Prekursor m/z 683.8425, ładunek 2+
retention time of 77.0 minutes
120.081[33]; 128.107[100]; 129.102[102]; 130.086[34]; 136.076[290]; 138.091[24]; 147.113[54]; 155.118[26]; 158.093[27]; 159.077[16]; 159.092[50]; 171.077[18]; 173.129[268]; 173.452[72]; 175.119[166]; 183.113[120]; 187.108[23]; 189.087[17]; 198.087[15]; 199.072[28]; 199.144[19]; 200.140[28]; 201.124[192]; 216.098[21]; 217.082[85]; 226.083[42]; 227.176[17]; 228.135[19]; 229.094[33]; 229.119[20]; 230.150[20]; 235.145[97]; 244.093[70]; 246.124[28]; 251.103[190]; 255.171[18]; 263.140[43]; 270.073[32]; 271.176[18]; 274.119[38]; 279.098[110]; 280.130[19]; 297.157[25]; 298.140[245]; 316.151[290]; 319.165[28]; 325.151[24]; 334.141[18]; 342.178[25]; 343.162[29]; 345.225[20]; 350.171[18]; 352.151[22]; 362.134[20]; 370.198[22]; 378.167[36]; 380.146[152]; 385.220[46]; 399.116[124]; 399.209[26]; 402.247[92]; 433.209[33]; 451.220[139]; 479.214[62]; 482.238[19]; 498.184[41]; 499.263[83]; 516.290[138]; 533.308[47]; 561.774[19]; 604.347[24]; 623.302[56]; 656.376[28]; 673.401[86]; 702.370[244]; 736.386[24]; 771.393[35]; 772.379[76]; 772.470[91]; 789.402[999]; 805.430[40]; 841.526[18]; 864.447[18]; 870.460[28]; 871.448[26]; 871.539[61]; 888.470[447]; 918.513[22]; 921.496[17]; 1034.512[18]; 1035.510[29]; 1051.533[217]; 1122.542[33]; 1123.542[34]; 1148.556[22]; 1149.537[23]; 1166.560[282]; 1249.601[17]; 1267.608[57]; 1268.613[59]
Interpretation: VTDYVSWNGGLR
P(correct): 0.99
Calculated mass: 1365.6677 Da | Precursor mass error: +2.0 ppm | Explained intensity: 76% | Backbone bonds with an ion: 10 of 11 | Protein match: Uncharacterized protein (HMPREF0397_0082, D5RA47) | Position in protein: 127-138 | Stretches of unproven order: G10-L11
Identified fragments:
- 136.076: Y immonium
- 158.093: y1-NH3
- 159.092: W immonium
- 173.129: a2
- 175.119: y1
- 183.113: b2-H2O
- 187.108: VS internal
- 189.087: TD-CO internal
- 199.072: TD-H2O internal
- 201.124: b2
- 217.082: TD internal
- 228.135: GGL internal
- 229.094: NGG internal
- 235.145: YV-CO internal
- 246.124: SW-CO internal
- 251.103: DY-CO internal
- 263.140: YV internal
- 271.176: y2-NH3
- 274.119: SW internal
- 279.098: DY internal
- 298.140: b3-H2O
- 316.151: b3
- 342.178: NGGL internal
- 345.225: y3
- 350.171: YVS internal
- 362.134: TDY-H2O internal
- 378.167: DYV internal
- 380.146: TDY internal
- 385.220: y4-NH3
- 402.247: y4
- 451.220: a4
- 479.214: b4
- 499.263: y5-NH3
- 516.290: y5
- 702.370: y6
- 771.393: y7-H2O
- 772.379: y7-NH3
- 789.402: y7
- 870.460: y8-H2O
- 871.448: y8-NH3
- 888.470: y8
- 1034.512: y9-NH3
- 1051.533: y9
- 1148.556: y10-H2O
- 1149.537: y10-NH3
- 1166.560: y10
- 1249.601: y11-H2O
- 1267.608: y11
- 1268.613: y11 isotope

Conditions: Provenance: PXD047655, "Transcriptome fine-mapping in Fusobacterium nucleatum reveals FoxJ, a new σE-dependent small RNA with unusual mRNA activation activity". The sample was taken from Fusobacterium nucleatum subsp. nucleatum ATCC 23726. Sample conditions: strain: ATCC 23726; material: cells; genome: NZ_CP028109.1. The protein sample was treated with trypsin for digestion. These are HCD spectra acquired on Orbitrap Fusion.